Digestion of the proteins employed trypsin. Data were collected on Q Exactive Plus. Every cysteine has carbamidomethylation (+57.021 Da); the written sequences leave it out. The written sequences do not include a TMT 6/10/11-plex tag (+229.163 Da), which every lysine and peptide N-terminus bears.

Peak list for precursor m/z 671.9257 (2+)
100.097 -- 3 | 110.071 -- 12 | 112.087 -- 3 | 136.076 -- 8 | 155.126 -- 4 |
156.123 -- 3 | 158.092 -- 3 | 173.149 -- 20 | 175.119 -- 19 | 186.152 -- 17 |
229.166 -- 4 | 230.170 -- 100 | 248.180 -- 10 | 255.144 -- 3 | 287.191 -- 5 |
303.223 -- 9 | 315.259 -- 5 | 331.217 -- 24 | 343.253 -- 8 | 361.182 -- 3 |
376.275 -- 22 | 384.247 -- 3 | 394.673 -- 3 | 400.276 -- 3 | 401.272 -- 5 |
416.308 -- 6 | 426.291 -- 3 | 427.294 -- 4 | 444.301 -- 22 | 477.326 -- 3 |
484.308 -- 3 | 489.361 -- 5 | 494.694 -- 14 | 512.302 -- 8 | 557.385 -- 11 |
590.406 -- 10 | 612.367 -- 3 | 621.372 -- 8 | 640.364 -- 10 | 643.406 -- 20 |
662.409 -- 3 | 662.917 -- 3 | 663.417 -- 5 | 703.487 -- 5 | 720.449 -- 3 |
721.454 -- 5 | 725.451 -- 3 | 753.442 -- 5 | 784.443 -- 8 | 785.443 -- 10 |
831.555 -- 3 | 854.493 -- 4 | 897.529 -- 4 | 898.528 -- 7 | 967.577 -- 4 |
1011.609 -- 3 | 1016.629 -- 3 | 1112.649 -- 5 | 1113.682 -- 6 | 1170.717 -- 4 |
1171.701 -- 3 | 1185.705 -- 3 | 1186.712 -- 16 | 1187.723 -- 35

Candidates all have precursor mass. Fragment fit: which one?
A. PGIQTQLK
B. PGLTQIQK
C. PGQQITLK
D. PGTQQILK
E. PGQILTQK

C, peptide PGQQITLK. The number of matched b and y ions is 6 for A, 4 for B, 12 for C, 6 for D and 6 for E.

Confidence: 99%
Fragment assignments:
376.275,y1
489.361,y2
590.406,y3
703.487,y4
831.555,y5
1016.629,y7
384.247,b2
512.302,b3
640.364,b4
753.442,b5
854.493,b6
967.577,b7
484.308,a3
612.367,a4
725.451,a5
662.917,parent-H2O^2
663.417,parent-NH3^2
230.170,tag ion